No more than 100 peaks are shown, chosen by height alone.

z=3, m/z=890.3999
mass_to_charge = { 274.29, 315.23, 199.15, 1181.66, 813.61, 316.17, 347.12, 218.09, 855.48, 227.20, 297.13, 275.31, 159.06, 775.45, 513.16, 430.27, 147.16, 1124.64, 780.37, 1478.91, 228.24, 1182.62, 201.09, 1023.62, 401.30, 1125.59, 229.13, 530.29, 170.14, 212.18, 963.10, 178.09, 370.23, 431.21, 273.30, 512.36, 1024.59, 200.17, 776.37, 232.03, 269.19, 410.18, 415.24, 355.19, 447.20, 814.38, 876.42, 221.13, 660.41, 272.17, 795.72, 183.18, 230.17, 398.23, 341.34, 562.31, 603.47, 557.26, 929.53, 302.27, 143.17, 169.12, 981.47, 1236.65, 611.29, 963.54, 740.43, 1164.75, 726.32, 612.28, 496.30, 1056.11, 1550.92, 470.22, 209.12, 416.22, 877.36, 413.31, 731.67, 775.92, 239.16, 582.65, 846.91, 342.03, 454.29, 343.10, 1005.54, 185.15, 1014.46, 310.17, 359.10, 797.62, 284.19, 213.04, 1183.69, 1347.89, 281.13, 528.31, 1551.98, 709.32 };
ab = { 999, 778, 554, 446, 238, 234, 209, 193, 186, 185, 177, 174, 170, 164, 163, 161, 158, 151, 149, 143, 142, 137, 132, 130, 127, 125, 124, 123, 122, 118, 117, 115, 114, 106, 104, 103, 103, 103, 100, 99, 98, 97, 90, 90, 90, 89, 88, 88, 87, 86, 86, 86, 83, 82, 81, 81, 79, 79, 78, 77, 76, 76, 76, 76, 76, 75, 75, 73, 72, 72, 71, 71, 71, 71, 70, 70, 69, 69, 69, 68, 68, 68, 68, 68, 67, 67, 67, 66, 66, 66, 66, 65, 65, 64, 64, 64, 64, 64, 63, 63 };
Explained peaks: a1 = 143.17, y1 = 147.16, imm(W) = 159.06, y2 = 218.09, b2 = 284.19, y3 = 315.23, b3 = 398.23, y4-NH3 = 413.31, y4 = 430.27, b4 = 512.36, y6 = 660.41, y7 = 775.45, b6 = 813.61, y8 = 876.42, y9 = 1023.62, y9+i = 1024.59, b18²⁺ = 1056.11, y10 = 1124.64, y11 = 1181.66, y11+i = 1182.62
Ranked matches:
  (cam)-LLNNWDVC(cam)ADMVGTFTDTEDPAK (0.65)

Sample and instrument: The protein sample was treated with trypsin for digestion. The technique used to fragment the peptides was HCD. Expect fragment mass errors of up to 0.5 m/z.